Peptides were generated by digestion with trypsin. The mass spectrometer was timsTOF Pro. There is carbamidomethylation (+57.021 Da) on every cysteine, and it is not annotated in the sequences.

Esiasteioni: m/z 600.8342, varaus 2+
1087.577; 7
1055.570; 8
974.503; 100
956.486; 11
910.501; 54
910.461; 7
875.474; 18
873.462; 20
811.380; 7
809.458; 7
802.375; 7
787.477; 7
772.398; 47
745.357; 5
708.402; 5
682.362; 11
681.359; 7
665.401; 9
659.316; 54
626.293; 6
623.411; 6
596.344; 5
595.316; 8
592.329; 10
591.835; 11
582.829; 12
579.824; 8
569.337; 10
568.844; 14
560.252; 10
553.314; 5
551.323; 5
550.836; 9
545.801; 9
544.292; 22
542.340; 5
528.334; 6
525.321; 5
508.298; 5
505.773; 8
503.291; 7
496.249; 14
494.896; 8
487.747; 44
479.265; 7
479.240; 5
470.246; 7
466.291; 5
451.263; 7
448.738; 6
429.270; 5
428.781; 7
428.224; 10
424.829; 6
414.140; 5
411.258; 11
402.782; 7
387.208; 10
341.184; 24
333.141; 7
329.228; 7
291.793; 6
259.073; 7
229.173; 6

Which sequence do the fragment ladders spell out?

The neutral mass of the precursor (m/z 600.8342, 2+) is 1199.654 Da.

In the y series, reading runs from the C-terminus and begins at water plus a proton (19.018):
y(n) 560.252: +541.234 = a gap (residues unknown)
y(n) 659.316: +99.064 = V
y(n) 772.398: +113.082 = L/I
y(n) 873.462: +101.064 = T
y(n) 974.503: +101.041 = T
y(n) 1087.577: +113.074 = L/I
Difference between MH+ and the last y ion: 113.08 = L/I

Together the steps give LLTTLV<gap 541.234>, with each open stretch written as its mass. Each L may be isoleucine.

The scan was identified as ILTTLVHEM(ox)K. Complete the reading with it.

- HEM(ox)K: calculated 541.232, observed 541.234
Peptide mass: 1199.658 Da (calculated).

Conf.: 99%
Ion assignments: 411.258: b4-H2O, 414.140: internal HEM(ox), 428.224: y7-H2O^2, 429.270: b4, 451.263: internal TLVH, 479.240: y8-NH3^2, 487.747: y8^2, 496.249: y4-CH4SO, 544.292: y9^2, 560.252: y4, 591.835: parent-H2O^2, 592.329: parent-NH3^2, 595.316: y5-CH4SO, 623.411: b6-H2O, 659.316: y5, 708.402: y6-CH4SO, 772.398: y6, 873.462: y7, 910.501: y8-CH4SO, 956.486: y8-H2O, 974.503: y8, 1087.577: y9